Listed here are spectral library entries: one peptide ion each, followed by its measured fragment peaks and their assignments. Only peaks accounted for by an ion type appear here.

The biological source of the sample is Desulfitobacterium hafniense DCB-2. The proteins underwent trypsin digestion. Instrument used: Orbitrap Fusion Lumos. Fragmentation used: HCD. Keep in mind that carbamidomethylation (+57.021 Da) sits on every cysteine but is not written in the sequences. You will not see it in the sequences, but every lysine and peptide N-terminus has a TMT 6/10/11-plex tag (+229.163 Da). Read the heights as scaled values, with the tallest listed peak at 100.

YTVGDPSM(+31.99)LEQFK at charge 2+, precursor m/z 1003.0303
230.1720 100 whole tag
330.1142 6 int(PSM(+31.99)-H2O)
348.1253 9 int(PSM(+31.99))
365.2417 17 a1
376.2789 29 y1
393.2367 35 b1
461.2111 5 int(PSM(+31.99)L)
466.2899 7 a2
476.2748 7 b2-H2O
494.2852 35 b2
523.3487 21 y2
565.3594 8 a3
575.3450 4 b3-H2O
590.2531 5 int(PSM(+31.99)LE)
593.3546 8 b3
634.3804 6 y3-NH3
650.3762 11 b4
651.4081 17 y3
765.4035 76 b5
780.4506 9 y4
893.5358 6 y5
949.4894 5 b7
1056.5658 4 y6
1084.5271 6 a8
1112.5210 13 b8
1143.6000 8 y7
1222.6427 4 y8-H2O
1223.6299 5 y8-NH3
1240.6520 52 y8
1354.6469 8 b10
1412.7018 9 y10
1612.8210 4 y12
ID confidence: 0.90